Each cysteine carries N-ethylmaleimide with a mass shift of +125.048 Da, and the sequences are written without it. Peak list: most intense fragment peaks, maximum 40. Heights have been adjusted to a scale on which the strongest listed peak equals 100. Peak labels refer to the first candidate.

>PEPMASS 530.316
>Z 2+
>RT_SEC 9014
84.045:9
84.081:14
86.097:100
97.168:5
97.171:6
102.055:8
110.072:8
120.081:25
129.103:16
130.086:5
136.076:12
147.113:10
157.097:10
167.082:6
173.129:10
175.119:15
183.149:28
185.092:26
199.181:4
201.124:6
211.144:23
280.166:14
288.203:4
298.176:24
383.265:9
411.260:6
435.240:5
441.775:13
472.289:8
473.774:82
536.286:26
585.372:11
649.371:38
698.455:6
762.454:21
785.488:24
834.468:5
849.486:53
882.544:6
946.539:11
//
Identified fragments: 86.10 is imm. L/I, 157.10 is int(PS-CO), 167.08 is int(PS-H2O), 173.13 is int(SI-CO), 175.12 is y1, 183.15 is a2, 185.09 is int(PS), 201.12 is int(SI), 211.14 is b2, 280.17 is b3-H2O, 288.20 is y2, 298.18 is b3, 383.27 is a4, 411.26 is b4, 435.24 is y3, 441.78 is y8-CH4SO 2+, 472.29 is y4-CH4SO, 473.77 is y8 2+, 536.29 is y4, 585.37 is y5-CH4SO, 649.37 is y5, 698.46 is y6-CH4SO, 762.45 is y6, 785.49 is y7-CH4SO, 849.49 is y7, 882.54 is y8-CH4SO, 946.54 is y8
Match: LPSIITM[+15.9949]LR
Estimated probability: 99%
Competing matches: n/a
Chemical formula: C47H86N12O13S | Backbone bonds with an ion: 8 of 8 | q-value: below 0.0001 | Protein match: THO complex subunit 2 (tho2, E2QCS8) | Location: 859-867 | Residues whose order the peaks leave open: none

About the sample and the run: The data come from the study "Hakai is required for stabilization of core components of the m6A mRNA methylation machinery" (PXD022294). Species of origin: Drosophila melanogaster. Experimental condition: strain: S2R+; material: cells; genotype: control knockdown (lacZ dsRNA). Cleavage enzyme: trypsin. Mass spectrometer Q Exactive Plus, fragmentation HCD.